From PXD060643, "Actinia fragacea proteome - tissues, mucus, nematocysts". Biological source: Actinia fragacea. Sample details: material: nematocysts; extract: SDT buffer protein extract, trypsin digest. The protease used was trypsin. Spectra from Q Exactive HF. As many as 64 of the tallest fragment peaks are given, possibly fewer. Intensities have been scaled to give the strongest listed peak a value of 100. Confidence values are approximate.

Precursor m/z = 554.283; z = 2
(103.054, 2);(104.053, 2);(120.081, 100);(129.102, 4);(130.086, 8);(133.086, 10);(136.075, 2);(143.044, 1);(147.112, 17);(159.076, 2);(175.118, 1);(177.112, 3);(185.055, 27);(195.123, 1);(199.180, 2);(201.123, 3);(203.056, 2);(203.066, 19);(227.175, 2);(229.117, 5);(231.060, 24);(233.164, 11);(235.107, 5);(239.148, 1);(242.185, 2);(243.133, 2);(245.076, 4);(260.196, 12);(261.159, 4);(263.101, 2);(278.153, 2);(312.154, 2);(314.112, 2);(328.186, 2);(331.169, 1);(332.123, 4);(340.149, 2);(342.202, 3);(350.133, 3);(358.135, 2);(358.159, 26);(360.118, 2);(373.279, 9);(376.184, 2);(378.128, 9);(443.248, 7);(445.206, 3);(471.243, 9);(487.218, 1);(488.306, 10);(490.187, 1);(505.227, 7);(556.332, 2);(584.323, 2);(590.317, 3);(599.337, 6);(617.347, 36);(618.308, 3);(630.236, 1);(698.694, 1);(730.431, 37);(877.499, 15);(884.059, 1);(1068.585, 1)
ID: DDFLEDLIK, 0.99
PTMs: none | Formula: C50H78N10O18 | Matched intensity: 81% | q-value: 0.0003 | Protein: Dual serine/threonine and tyrosine protein kinase (LOC116307807, A0A6P8J227) | Protein positions: 525-533 | Measured neutral mass: 1106.551 Da | Order taken from the database: none
Matched peaks: 147.112 [y1] | 260.196 [y2] | 373.279 [y3] | 488.306 [y4] | 617.347 [y5] | 730.431 [y6] | 877.499 [y7] | 231.060 [b2] | 378.128 [b3] | 129.102 [y1-H2O] | 130.086 [y1-NH3] | 242.185 [y2-H2O] | 599.337 [y5-H2O] | 360.118 [b3-H2O] | 203.066 [a2] | 350.133 [a3] | 199.180 [internal-LI-CO] | 201.123 [internal-DL-CO] | 227.175 [internal-LI] | 229.117 [internal-DL] | 233.164 [internal-FL-CO] | 235.107 [internal-DF-CO] | 243.133 [internal-LE] | 245.076 [internal-ED] | 261.159 [internal-FL] | 263.101 [internal-DF] | 340.149 [internal-LED-H2O] | 342.202 [internal-DLI] | 358.159 [internal-LED] | 376.184 [internal-DFL] | 471.243 [internal-LEDL] | 505.227 [internal-DFLE] | 120.081 [imm F]